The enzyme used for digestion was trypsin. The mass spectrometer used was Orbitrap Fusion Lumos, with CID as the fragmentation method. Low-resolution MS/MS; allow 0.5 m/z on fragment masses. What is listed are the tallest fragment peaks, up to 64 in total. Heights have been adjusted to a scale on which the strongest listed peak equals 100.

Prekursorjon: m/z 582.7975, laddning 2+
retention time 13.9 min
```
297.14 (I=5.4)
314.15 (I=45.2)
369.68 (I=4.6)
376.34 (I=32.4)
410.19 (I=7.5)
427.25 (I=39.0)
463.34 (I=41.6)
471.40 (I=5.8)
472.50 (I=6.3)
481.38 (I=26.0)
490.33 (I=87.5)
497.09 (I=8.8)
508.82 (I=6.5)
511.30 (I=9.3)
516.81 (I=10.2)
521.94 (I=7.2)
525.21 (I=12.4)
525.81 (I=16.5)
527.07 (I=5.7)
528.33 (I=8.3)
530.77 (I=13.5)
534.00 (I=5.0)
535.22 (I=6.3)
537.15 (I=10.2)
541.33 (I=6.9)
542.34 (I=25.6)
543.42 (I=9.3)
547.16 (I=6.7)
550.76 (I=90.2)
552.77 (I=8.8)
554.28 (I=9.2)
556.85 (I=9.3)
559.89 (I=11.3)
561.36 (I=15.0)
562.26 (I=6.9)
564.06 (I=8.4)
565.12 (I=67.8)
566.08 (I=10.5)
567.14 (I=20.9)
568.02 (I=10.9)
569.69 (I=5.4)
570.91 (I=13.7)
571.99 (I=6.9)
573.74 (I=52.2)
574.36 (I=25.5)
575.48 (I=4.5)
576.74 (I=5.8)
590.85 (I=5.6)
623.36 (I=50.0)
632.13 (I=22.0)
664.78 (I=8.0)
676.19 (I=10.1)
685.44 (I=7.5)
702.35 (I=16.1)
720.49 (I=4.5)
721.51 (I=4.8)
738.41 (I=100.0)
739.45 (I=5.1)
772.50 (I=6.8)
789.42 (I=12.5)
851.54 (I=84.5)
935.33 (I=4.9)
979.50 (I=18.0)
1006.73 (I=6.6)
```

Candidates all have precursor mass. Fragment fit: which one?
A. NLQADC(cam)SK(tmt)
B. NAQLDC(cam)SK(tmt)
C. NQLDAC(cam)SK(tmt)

NAQLDC(cam)SK(tmt), candidate B.

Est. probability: 99%
Peaks accounted for: y1+ 376.34; y2+ 463.34; y3+ 623.36; y4+ 738.41; y4++ 369.68; y5+ 851.54; y6+ 979.50; y6++ 490.33; y7++ 525.81; b3+ 314.15; b4+ 427.25; b5+ 542.34; b6+ 702.35; b7+ 789.42; y4-H2O+ 720.49; b3-NH3+ 297.14; b4-NH3+ 410.19; b5-NH3+ 525.21; b6-NH3+ 685.44; prec-H2O++ 573.74; b5+ isotope 543.42; y4+ isotope 739.45